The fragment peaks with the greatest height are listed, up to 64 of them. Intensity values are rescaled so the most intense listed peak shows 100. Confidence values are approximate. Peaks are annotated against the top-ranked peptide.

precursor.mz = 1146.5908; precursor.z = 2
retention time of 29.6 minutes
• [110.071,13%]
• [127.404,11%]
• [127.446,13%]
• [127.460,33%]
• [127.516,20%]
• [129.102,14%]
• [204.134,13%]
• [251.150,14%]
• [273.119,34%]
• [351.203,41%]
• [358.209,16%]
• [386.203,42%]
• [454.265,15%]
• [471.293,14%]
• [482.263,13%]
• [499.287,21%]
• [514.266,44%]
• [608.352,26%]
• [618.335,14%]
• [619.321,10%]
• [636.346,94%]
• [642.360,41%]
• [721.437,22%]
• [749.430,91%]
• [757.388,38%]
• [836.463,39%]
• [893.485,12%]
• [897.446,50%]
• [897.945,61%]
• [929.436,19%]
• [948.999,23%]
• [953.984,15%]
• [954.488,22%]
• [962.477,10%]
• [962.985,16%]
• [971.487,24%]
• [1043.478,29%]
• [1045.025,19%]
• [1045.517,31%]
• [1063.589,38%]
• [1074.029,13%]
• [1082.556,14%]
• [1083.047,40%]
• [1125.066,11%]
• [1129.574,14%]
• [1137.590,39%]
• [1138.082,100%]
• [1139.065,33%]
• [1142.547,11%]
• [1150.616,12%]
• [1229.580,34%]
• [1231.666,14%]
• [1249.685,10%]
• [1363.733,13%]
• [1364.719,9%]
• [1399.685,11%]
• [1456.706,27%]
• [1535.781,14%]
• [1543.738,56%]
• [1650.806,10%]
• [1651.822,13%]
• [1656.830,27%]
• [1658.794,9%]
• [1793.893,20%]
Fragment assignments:
110.071 → imm. H
129.102 → y1-H2O
204.134 → y2
251.150 → int. LH
273.119 → b3
351.203 → y3
358.209 → a4
386.203 → b4
471.293 → a5
482.263 → b5-NH3
499.287 → b5
514.266 → y4
608.352 → a6
618.335 → b6-H2O
619.321 → b6-NH3
636.346 → b6
642.360 → y5
721.437 → a7
749.430 → b7
757.388 → y6
836.463 → b8
893.485 → b9
897.446 → y17++
897.945 → y17++ M+1
929.436 → y8
953.984 → y18++
954.488 → y18++ M+1
962.477 → b19-H2O++
962.985 → b19-H2O++ M+1
971.487 → b19++
1043.478 → y9
1045.025 → b20++
1045.517 → b20++ M+1
1063.589 → b11
1142.547 → y10
1150.616 → b12
1229.580 → y11
1249.685 → b13
1363.733 → b14
1399.685 → y13
1456.706 → y14
1535.781 → b16
1543.738 → y15
1650.806 → b17
1651.822 → b17 M+1
1656.830 → y16
1793.893 → y17
Candidate: TGNLLHLSGGISVNGDDKYFGK - confident
Formula: C101H158N28O33
Error: +5.4 ppm
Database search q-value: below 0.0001
Protein: Endoribonuclease L-PSP (Amuc_1705, B2UMG7)
Position in protein: 34-55
Organism: Akkermansia muciniphila
Observed mass: 2291.167 Da
Order taken from the database: T1-N3, G10-I11, G15-D16, G21-K22

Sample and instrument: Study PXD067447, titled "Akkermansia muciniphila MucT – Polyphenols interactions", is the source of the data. The sample is from Akkermansia muciniphila ATCC BAA-835. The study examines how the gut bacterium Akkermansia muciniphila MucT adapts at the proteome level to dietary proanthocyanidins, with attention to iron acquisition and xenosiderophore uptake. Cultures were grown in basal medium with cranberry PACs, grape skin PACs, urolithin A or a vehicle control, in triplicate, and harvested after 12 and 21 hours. Sample details: strain: MucT (ATCC BAA-835); material: cells; medium: basal medium; treatment: vehicle control; time: 21 h. Cleavage enzyme: trypsin. Fragmentation by HCD; spectra measured on Orbitrap Exploris 480.